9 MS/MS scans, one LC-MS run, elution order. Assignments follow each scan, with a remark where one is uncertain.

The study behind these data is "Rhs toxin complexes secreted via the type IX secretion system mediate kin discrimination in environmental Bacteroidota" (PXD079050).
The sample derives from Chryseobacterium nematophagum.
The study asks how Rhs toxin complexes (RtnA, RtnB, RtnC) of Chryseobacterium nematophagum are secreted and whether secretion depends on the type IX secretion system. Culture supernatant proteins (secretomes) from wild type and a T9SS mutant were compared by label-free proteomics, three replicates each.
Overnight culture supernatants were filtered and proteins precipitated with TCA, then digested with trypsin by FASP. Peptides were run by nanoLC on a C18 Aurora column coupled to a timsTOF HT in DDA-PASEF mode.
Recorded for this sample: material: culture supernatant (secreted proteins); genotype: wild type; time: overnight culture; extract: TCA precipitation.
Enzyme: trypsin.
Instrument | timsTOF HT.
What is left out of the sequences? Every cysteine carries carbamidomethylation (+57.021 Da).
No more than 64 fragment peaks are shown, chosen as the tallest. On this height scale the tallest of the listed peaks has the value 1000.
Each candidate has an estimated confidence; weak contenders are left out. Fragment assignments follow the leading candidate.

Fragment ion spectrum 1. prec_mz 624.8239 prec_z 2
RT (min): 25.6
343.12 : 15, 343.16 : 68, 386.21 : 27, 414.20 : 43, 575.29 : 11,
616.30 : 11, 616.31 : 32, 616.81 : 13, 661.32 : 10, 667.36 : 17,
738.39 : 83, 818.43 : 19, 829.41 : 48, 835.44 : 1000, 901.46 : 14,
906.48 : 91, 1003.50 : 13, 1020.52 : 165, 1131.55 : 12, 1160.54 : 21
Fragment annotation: y6 = 667.36, y7 +A = 738.39, y8 +P = 835.44, y9 +A = 906.48, y10 +N = 1020.52, y11^2 +E = 575.29, b3 +VEN = 343.16, b4 +A = 414.20, y10-NH3 = 1003.50, y11-H2O = 1131.55, p-NH3^2 = 616.30, p-NH3^2 isotope = 616.81
Potential peptides:
#1 VENAPAD[-18.0106]APNIR 0.80
#2 anything else 0.20

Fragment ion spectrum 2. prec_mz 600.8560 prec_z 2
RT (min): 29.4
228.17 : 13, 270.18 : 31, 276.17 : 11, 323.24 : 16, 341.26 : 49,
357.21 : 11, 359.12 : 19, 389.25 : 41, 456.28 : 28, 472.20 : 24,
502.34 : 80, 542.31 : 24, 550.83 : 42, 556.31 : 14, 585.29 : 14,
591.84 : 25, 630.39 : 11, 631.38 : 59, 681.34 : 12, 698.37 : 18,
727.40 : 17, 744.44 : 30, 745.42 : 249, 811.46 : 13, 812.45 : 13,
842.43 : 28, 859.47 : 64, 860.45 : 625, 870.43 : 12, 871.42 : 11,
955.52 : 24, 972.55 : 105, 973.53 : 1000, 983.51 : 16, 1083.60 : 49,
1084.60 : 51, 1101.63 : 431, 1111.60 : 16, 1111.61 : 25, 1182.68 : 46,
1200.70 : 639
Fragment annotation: y2 +TR = 276.17, y3 +I = 389.25, y4 +I = 502.34, y5 +Q[+0.9840] = 631.38, y6 +N = 745.42, y7 +D = 860.45, y8 +I = 973.53, y9 +K = 1101.63, b2 +VK = 228.17, b3 +I = 341.26, b4 +D = 456.28, b7 +NQ[+0.9840]I = 812.45, y8-H2O = 955.52, y9-NH3 = 1084.60, y9-H2O^2 = 542.31, b3-H2O = 323.24, p-H2O^2 = 591.84, p = 1200.70, int KID = 357.21, int DNQ[+0.9840] = 359.12, int IDNQ[+0.9840] = 472.20
Potential peptides:
#1 VKIDNQ[+0.9840]IITR 0.80
#2 VKIDN[+0.9840]QIITR 0.15

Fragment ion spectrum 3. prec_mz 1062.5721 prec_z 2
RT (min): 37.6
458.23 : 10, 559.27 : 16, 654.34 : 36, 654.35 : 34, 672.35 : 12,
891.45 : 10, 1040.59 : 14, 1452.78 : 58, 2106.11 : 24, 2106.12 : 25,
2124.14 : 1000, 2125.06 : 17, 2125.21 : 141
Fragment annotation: y9 = 1040.59, y13 = 1452.78, b5 = 458.23, b6 +T = 559.27, b7 +I = 672.35, b7-H2O = 654.34, p = 2124.14
Potential peptides:
#1 TGQ[+0.9840]VATIPISDQGRNPIEVK 0.55
#2 anything else 0.45

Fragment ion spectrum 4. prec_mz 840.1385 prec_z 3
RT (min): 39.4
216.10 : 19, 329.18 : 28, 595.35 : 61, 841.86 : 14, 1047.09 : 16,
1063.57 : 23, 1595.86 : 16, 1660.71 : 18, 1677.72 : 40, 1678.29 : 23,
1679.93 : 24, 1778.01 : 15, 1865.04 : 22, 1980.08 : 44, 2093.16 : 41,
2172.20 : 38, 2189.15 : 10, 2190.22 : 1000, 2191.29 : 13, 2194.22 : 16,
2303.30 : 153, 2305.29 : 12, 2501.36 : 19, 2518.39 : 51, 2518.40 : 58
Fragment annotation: y5 = 595.35, y10 = 1063.57, y17 = 1778.01, y18 +S = 1865.04, y19 +N[+0.9840] = 1980.08, y20 +I = 2093.16, y20^2 = 1047.09, y21 +P = 2190.22, y22 +I = 2303.30, b2 +TN = 216.10, b3 +I = 329.18, y21-H2O = 2172.20, p = 2518.39
Potential peptides:
#1 TNIPIN[+0.9840]SATTLTVKPGLSNPHTIK 0.85
#2 anything else 0.15

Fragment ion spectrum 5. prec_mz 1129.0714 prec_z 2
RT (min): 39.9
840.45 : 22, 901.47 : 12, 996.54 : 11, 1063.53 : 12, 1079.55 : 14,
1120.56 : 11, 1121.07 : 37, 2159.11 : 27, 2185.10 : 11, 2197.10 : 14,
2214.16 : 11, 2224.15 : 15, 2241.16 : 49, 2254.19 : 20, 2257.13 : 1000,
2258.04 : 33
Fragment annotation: no assignments
Potential peptides: not identified

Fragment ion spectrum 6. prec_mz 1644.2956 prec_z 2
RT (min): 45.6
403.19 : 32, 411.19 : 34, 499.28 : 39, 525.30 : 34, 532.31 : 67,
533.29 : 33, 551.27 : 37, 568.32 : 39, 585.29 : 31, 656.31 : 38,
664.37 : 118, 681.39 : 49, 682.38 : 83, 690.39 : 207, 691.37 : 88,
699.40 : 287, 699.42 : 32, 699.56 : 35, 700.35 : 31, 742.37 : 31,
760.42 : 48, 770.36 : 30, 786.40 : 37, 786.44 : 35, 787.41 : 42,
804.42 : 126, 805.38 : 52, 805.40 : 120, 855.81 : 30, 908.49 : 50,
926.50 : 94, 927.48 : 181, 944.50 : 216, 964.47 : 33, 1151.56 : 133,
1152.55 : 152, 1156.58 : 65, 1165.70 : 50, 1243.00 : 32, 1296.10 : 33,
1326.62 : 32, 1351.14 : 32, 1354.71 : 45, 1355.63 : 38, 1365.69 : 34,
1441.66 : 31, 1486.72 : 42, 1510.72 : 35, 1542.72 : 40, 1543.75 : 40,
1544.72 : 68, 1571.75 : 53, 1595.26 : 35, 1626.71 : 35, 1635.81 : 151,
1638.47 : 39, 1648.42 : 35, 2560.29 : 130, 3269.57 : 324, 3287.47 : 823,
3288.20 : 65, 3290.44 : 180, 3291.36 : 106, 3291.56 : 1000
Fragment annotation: y5 = 532.31, y7 +GT = 690.39, y8 +N = 804.42, y11 +PSY = 1151.56, y15 = 1510.72, y27^2 = 1351.14, y30^2 +SIA = 1486.72, y31^2 +N = 1543.75, b7 = 699.40, b8 +S = 786.44, b10 +SA = 944.50, b12 +PN[+0.9840] = 1156.58, y8-H2O = 786.40, b6-H2O = 568.32, b7-H2O = 681.39, b7-NH3 = 682.38, b10-H2O = 926.50, b10-NH3 = 927.48
Potential peptides:
#1 ISNSIAISSAPN[+0.9840]SSAFIDASSNPSYNGTTNIGK via the M+1 peak 0.45
#2 ISNSIAISSAPNSSAFIDASSNPSYN[+0.9840]GTTNIGK via the M+1 peak 0.20
#3 ISNSIAISSAPN[+0.9840]SSAFIDASSNPSYN[+0.9840]GTTNIGK 0.15
#4 anything else 0.20

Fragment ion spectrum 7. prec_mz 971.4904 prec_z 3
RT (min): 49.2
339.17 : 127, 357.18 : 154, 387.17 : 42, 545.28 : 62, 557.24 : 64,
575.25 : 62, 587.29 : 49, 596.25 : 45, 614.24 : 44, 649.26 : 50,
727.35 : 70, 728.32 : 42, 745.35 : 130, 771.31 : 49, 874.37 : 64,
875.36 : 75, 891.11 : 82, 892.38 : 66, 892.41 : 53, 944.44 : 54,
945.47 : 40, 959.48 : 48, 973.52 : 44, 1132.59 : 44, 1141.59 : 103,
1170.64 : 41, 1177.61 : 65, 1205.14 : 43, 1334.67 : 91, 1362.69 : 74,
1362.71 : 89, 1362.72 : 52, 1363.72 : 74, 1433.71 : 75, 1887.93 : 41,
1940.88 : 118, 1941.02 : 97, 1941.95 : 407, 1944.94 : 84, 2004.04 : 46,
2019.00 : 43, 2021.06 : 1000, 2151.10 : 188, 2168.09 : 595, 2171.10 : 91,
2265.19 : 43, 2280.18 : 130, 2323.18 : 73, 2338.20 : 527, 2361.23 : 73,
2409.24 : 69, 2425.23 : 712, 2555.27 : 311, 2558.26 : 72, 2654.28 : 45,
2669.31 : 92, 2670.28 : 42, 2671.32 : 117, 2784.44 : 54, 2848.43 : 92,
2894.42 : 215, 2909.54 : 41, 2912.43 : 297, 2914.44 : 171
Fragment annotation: y10 = 1177.61, y12 +SV = 1363.72, y18 = 2021.06, y19 +M[+15.9949] = 2168.09, y21 +GI = 2338.20, y22 +S = 2425.23, y24 +NM = 2670.28, b3 +EIN = 357.18, b5 +MS = 575.25, b7 +GI = 745.35, b8 +M[+15.9949] = 892.38, y18-NH3 = 2004.04, y19-NH3 = 2151.10, y20-NH3^2 = 1132.59, y22-CH4SO = 2361.23, b3-H2O = 339.17, b5-H2O = 557.24, b7-H2O = 727.35, b8-H2O = 874.37, b8-NH3 = 875.36, p = 2912.43
Potential peptides:
#1 EINMSGIM[+15.9949]PGNYIISVETQ[+0.9840]TQTVNKK 0.30
#2 EINMSGIM[+15.9949]PGNYIISVETQTQ[+0.9840]TVNKK 0.30
#3 EINMSGIM[+15.9949]PGNYIISVETQTQTVN[+0.9840]KK 0.25
#4 anything else 0.15

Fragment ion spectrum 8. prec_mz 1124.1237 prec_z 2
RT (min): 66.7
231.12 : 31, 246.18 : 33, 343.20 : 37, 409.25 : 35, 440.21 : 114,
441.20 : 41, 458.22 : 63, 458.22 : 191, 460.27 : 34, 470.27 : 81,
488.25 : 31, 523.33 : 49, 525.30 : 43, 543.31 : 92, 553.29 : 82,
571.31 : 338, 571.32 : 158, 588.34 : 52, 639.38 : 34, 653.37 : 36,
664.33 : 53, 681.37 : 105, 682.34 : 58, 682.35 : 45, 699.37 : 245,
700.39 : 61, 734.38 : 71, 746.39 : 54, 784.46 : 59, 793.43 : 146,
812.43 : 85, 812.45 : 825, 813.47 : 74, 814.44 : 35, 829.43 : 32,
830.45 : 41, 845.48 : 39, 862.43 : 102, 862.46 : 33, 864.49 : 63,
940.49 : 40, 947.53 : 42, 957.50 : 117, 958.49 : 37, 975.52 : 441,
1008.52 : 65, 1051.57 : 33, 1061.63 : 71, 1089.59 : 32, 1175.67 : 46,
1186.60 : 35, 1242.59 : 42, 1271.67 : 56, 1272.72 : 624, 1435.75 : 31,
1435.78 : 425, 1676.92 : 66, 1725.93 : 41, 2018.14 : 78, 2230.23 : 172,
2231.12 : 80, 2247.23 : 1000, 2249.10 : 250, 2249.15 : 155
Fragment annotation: y2 +VK = 246.18, y3 +Y = 409.25, y9 = 1061.63, y10 +N = 1175.67, y10^2 = 588.34, y11 +P = 1272.72, y12 +Y = 1435.78, y14 +QI = 1676.92, y17 +LDI = 2018.14, b3 +TQL = 343.20, b4 +D = 458.22, b5 +I = 571.31, b6 +Q = 699.37, b7 +I = 812.45, b8 +Y = 975.52, b10 +PN = 1186.60, b15 = 1725.93, y14-NH3^2 = 830.45, b4-H2O = 440.21, b4-NH3 = 441.20, b6-H2O = 681.37, b6-NH3 = 682.34, b8-H2O = 957.50, b8-NH3 = 958.49, a5 = 543.31, a7 = 784.46, a8 = 947.53, p = 2247.23, int IYPN = 488.25
Potential peptides:
#1 TQLDIQIYPNPVTEILYVK 0.99

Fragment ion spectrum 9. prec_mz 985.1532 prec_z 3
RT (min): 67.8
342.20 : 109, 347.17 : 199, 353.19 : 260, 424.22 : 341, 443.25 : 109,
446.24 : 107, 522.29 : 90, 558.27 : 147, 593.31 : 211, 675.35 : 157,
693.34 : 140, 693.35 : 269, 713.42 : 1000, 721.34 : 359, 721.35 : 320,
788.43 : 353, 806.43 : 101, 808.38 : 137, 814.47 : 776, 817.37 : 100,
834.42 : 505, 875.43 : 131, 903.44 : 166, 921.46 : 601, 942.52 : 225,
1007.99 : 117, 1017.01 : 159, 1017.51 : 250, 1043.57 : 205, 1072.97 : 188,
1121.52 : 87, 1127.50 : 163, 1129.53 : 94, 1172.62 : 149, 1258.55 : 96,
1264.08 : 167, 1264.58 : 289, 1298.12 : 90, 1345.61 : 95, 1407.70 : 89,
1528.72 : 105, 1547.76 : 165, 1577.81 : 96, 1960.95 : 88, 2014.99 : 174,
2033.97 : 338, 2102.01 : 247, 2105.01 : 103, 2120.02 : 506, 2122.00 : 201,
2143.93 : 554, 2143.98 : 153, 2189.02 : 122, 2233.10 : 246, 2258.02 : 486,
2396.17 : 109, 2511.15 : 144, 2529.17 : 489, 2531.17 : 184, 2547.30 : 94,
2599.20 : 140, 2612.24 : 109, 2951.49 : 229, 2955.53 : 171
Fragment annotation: y6 = 713.42, y7 +T = 814.47, y8 +Q = 942.52, y9 +T = 1043.57, y9^2 = 522.29, y10 +Q[+0.9840] = 1172.62, y17^2 = 1017.01, y18 +S = 2120.02, y19 +L = 2233.10, y20 +Y = 2396.17, y22 +TD = 2612.24, b3 +DIL = 342.20, b4 +T = 443.25, b5 +D = 558.27, b6 +Y = 721.34, b7 +L = 834.42, b8 +S = 921.46, b12 = 1407.70, y13-H2O = 1528.72, y17-H2O = 2014.99, y17-H2O^2 = 1007.99, y18-H2O = 2102.01, y22-NH3^2 = 1298.12, b8-H2O = 903.44, b10-H2O = 1129.53, a7 = 806.43, y17^2 isotope = 1017.51
Potential peptides:
#1 DILTDYLSPEFIQDMQ[+0.9840]TQTPEQIVK 0.95